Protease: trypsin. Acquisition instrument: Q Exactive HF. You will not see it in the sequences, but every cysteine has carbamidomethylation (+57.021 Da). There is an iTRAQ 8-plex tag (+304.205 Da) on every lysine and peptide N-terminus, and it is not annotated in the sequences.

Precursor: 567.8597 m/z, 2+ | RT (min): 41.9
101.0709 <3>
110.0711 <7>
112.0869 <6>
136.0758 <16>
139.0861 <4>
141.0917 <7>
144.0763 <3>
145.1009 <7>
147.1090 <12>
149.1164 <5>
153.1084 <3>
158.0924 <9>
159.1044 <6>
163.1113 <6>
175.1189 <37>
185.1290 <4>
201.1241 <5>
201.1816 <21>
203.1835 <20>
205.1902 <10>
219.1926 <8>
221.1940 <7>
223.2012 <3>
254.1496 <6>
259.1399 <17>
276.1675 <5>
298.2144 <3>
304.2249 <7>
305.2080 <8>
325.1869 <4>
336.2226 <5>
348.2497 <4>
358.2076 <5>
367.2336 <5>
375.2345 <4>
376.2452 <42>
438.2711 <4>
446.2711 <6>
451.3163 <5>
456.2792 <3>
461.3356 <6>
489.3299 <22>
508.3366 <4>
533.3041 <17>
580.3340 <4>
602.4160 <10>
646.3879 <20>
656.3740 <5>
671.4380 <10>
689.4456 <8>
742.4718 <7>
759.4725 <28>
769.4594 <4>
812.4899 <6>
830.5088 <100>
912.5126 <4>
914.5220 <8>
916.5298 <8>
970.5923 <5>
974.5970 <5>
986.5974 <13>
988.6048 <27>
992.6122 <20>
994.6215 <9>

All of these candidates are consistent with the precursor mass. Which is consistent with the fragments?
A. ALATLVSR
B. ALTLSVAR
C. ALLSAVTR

Choice C (ALLSAVTR).

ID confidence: near certain
Matched peaks: 376.25 is b1; 175.12 is y1; 759.47 is y7; 489.33 is b2; 646.39 is y6; 533.30 is y5; 259.14 is y2-NH3; 602.42 is b3; 671.44 is b4-H2O; 158.09 is y1-NH3; 689.45 is b4; 742.47 is b5-H2O; 446.27 is y4; 461.34 is a2; 112.09 is immonium R-NH3; 276.17 is y2; 358.21 is y3-NH3; 348.25 is a1; 375.23 is y3